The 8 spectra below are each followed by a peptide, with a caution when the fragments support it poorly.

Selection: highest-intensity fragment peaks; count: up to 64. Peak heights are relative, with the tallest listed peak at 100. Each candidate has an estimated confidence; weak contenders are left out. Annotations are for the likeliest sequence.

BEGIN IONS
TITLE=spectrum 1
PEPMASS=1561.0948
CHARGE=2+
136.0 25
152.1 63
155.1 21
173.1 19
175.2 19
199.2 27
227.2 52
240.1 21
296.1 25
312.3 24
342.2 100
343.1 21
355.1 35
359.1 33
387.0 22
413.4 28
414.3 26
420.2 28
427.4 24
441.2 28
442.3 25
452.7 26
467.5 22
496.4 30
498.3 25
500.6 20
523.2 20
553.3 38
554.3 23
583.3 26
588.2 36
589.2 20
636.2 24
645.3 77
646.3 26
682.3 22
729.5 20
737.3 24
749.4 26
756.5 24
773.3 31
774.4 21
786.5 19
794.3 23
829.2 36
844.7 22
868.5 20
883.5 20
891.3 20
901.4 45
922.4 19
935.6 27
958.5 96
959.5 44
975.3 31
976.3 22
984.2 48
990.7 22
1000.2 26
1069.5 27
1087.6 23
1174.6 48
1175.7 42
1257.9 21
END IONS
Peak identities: no ion series assigned
Possible identities: unknown
Observed mass: 3120.175 Da

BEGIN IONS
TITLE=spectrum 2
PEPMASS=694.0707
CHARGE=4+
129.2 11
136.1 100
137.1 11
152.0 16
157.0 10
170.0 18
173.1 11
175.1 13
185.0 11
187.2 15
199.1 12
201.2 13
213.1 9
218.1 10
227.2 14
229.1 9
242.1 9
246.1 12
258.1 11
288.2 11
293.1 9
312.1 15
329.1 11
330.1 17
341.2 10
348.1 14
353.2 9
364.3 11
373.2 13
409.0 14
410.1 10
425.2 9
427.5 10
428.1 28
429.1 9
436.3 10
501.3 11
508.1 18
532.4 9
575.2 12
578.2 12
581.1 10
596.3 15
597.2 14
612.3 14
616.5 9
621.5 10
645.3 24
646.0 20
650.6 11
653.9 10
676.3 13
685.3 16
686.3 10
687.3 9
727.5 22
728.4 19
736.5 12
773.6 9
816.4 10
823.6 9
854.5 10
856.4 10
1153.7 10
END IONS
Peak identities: no ion series assigned
Possible identities: no peptide assigned
Observed mass: 2772.254 Da

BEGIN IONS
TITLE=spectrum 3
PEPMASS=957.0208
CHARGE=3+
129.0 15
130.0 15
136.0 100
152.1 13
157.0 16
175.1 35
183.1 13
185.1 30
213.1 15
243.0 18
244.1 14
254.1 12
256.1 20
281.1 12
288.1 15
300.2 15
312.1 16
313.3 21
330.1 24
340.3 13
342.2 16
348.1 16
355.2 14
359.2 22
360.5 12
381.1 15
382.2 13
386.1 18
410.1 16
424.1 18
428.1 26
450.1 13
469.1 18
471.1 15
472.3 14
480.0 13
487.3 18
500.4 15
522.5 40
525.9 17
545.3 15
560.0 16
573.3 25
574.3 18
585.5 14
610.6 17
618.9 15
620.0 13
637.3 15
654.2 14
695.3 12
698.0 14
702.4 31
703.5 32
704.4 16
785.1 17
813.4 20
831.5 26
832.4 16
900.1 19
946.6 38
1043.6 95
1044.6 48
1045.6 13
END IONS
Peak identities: 175.1 = y1 | 288.1 = y2 | 359.2 = y3 | 472.3 = y4 | 573.3 = y5 | 702.4 = y6 | 831.5 = y7 | 946.6 = y8 | 1043.6 = y9 | 522.5 = y9^2+ | 342.2 = y3-NH3 | 813.4 = y7-H2O | 654.2 = b6-H2O | 428.1 = a4 | 832.4 = y7 isotope | 1044.6 = y9 isotope
Possible identities:
1) SS(+79.97)SNESFSS(+79.97)NQSADS(+79.97)APDEETLALR [unlikely]
2) SS(+79.97)SNESFSSNQS(+79.97)ADS(+79.97)APDEETLALR [unlikely]
3) SS(+79.97)SNESFSS(+79.97)NQS(+79.97)ADSAPDEETLALR [unlikely]
4) S(+79.97)SSNESFSS(+79.97)NQSADS(+79.97)APDEETLALR [unlikely]
The site of the modification is ambiguous.
Observed mass: 2868.041 Da

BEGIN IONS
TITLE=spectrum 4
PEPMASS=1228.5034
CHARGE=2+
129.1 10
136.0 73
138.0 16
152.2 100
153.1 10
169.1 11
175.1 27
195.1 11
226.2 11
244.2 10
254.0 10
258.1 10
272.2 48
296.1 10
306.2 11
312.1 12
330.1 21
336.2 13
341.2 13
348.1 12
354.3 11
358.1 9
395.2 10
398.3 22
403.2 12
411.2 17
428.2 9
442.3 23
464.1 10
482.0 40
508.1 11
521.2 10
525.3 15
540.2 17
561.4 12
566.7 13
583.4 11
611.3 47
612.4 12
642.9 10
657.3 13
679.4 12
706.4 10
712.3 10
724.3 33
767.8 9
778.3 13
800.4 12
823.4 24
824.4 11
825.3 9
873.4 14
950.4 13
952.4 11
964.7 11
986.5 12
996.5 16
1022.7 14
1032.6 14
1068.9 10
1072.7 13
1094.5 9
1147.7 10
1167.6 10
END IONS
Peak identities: no ion series assigned
Possible identities: none found
Observed mass: 2454.992 Da

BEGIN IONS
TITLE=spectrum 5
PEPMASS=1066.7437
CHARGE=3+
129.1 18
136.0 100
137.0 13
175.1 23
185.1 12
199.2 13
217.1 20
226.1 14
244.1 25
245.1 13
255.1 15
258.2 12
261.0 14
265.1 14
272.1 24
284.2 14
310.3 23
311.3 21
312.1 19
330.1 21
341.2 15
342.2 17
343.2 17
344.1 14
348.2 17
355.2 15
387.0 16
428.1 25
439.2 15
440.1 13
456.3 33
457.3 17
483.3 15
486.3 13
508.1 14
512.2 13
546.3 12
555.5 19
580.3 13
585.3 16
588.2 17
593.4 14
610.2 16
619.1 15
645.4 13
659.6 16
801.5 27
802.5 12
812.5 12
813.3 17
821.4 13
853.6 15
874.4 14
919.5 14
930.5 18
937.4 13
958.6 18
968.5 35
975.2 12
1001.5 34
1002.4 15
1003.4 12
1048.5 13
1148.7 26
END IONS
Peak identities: no ion series assigned
Possible identities: no reliable match
Observed mass: 3197.209 Da

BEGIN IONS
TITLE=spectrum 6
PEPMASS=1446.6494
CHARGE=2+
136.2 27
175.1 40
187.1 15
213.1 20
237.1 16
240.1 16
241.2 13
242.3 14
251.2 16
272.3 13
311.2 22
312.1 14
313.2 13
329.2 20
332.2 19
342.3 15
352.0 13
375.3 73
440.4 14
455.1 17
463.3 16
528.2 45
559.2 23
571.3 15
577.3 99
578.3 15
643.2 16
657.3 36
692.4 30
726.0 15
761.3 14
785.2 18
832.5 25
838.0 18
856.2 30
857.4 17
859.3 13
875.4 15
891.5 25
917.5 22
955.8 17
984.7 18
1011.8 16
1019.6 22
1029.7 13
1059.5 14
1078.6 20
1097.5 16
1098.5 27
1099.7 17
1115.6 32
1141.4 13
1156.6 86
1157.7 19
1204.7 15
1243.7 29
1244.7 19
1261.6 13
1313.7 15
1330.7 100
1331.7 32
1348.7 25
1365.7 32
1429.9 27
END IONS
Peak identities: no ion series assigned
Possible identities: none found
Observed mass: 2891.284 Da

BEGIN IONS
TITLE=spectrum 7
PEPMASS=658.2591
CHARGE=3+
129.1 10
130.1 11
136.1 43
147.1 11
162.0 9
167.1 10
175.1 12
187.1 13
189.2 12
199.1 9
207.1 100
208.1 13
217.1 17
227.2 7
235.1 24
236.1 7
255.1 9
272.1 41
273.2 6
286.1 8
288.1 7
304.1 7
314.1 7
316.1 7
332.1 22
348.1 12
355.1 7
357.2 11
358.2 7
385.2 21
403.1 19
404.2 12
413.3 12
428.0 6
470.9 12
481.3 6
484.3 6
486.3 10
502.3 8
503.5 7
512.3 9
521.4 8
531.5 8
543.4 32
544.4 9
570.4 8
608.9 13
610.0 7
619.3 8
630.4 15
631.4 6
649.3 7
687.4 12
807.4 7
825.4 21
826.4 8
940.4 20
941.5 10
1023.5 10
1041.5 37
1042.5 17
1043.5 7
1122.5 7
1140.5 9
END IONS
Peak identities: 175.1 = y1 | 272.1 = y2 | 385.2 = y3 | 486.3 = y4 | 543.4 = y5 | 630.4 = y6 | 687.4 = y7 | 235.1 = b2 | 570.4 = y11-H3PO4^2+ | 217.1 = b2-H2O | 304.1 = b3-H2O | 207.1 = a2 | 619.3 = y11^2+ or b6-H2O | 544.4 = y5 isotope | 631.4 = y6 isotope
Possible identities:
1) SFSEDAVT(+79.97)DSS(+79.97)GSGTLPR [unlikely]
2) SFSEDAVT(+79.97)DS(+79.97)SGSGTLPR [unlikely]
3) SFS(+79.97)EDAVTDSS(+79.97)GSGTLPR [unlikely]
4) SFS(+79.97)EDAVTDS(+79.97)SGSGTLPR [unlikely]
The site of the modification is ambiguous.
Observed mass: 1971.755 Da

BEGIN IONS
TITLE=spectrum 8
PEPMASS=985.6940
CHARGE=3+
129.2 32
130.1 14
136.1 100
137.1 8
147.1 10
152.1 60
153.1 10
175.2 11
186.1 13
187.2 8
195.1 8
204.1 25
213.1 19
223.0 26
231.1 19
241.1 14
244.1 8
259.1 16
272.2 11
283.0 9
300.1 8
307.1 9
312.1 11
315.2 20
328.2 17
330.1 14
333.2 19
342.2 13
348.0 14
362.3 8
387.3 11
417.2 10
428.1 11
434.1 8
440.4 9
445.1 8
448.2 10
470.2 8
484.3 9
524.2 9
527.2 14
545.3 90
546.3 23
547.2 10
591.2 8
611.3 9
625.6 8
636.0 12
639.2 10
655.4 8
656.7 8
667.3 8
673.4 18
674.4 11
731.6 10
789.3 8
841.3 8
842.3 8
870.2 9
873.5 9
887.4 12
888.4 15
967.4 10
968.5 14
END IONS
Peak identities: no ion series assigned
Possible identities: none found
Observed mass: 2954.060 Da

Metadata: Origin (species): Mus musculus. The instrument in this experiment was Orbitrap Fusion Lumos. Low-resolution MS/MS; allow 0.5 m/z on fragment masses.